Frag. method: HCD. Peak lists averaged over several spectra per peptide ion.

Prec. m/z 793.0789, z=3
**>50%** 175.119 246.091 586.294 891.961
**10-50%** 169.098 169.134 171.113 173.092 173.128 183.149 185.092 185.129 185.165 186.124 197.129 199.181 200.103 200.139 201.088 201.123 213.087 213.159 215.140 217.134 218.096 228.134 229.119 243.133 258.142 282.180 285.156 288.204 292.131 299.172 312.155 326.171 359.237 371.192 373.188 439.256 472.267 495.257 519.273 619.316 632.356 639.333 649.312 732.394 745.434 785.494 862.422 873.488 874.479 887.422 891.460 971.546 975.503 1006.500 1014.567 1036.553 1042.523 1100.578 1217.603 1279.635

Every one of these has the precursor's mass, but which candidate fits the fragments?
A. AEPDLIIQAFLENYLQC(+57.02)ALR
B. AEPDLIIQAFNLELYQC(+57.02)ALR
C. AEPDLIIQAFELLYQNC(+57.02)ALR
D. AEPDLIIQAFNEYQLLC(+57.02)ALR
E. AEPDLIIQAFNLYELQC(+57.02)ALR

D, peptide AEPDLIIQAFNEYQLLC(+57.02)ALR. Number of matched b and y ions: 7 for A, 7 for B, 7 for C, 11 for D and 7 for E.

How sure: 0.99
Fragment assignments: {"175.119": "y1", "632.356": "y5", "519.273": "y4", "745.434": "y6", "326.171": "int PDL", "873.488": "y7", "173.092": "a2", "439.256": "int PDLI", "1036.553": "y8", "639.333": "b6", "201.088": "b2", "874.479": "y7 M+1", "359.237": "y3", "288.204": "y2", "1279.635": "y10"}